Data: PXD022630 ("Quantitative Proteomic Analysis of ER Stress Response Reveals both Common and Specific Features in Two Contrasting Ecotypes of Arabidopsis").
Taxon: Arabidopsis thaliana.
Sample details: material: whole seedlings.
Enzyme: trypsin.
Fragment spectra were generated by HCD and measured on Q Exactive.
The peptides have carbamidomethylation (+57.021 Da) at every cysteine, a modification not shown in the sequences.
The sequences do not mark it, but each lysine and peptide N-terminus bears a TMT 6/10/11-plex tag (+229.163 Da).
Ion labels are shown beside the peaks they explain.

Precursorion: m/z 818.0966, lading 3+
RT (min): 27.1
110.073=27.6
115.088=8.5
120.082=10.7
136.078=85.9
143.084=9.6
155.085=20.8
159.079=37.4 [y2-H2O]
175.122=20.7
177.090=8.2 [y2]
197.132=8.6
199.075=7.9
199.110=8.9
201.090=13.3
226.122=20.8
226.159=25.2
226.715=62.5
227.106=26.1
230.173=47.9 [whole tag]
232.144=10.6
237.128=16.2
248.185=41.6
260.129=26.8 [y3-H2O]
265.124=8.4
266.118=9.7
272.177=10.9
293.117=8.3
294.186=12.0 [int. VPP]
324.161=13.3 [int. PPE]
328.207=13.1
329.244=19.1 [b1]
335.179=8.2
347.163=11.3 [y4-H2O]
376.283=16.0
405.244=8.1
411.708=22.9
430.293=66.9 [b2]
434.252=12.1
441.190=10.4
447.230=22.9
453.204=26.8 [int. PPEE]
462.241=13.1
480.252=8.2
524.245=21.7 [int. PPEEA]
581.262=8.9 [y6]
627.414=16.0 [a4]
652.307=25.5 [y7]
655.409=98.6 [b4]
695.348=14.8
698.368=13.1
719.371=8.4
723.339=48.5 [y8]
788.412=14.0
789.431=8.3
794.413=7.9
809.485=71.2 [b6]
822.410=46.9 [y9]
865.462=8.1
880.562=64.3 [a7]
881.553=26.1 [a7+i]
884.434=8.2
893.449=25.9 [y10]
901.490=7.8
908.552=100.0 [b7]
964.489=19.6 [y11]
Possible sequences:
#1 VTPQPGVPPEEAGAAVAAESSTGT (0.90)
Mods: only the fixed ones; Formula: C102[13C]4H171N26[15N]O39; Precursor error: +14.2 ppm; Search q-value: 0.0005; Neutral mass: 2451.268 Da; Residues whose order the peaks leave open: P3-Q4, P5-G6, P8-G13, E19-T22, G23-T24